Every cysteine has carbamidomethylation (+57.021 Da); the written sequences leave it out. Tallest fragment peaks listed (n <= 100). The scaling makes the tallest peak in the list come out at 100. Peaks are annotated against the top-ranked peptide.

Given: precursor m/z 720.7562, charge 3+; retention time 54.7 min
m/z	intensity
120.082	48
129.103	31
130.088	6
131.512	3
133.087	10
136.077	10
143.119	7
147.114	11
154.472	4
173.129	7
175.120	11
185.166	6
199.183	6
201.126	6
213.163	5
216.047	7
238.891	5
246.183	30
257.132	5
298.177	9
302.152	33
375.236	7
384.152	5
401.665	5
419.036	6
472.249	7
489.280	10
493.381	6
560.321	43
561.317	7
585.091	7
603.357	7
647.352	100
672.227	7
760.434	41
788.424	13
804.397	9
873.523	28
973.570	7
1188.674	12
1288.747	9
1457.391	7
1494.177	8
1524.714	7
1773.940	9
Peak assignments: {"175.120": "y1 +R", "375.236": "y3 +SI", "489.280": "y4 +N", "560.321": "y5 +A", "647.352": "y6 +S", "760.434": "y7 +L", "873.523": "y8 +L", "603.357": "b6", "1188.674": "b11", "472.249": "y4-NH3", "302.152": "b3-H2O", "173.129": "internal-LS-CO", "185.166": "internal-IV-CO", "201.126": "internal-LS", "213.163": "internal-IV", "120.082": "imm. F"}
Shortlist: {"ATFLGLTNEKIVLLSANSIR": "90%"}
Modifications: none | Theoretical neutral mass: 2159.2314 Da | Matched intensity: 59% | Protein match: E3 ubiquitin-protein ligase UBR5 (UBR5, O95071) | Precursor neutral mass: 2159.247 Da | Residues whose order the peaks leave open: A1-L6, T7-I11, S18-I19

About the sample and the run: Sample: Homo sapiens. Digest: trypsin. Fragmentation technique: HCD.